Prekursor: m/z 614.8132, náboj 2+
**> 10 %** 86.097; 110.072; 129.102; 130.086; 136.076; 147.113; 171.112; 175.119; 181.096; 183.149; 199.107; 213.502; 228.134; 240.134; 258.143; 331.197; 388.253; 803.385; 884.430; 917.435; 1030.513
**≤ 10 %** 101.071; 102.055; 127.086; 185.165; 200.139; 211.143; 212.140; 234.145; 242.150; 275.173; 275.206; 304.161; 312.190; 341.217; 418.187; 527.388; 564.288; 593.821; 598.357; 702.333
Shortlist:
1. TPLNTDQQPSK (99%)
PTMs: none
Chemical formula: C51H85N15O20
Calculated monoisotopic mass: 1227.6095 Da
Bonds covered: 8 of 10
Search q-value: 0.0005
Protein's organism: Dreissena polymorpha
Order not fixed by the main ion series: D6-Q8
Ions assigned: 147.113: y1 | 234.145: y2 | 331.197: y3 | 702.333: y6 | 803.385: y7 | 917.435: y8 | 1030.513: y9 | 564.288: y10++ | 199.107: b2 | 312.190: b3 | 129.102: y1-H2O | 130.086: y1-NH3 | 181.096: b2-H2O | 171.112: a2 | 183.149: internal PL-CO | 200.139: internal LN-CO | 211.143: internal PL | 228.134: internal LN | 86.097: imm L/I | 101.071: imm Q

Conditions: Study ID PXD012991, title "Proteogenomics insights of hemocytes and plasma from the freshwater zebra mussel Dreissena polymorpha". Sample organism: Dreissena polymorpha. enzyme=trypsin. Tandem mass spectra were obtained on Q Exactive.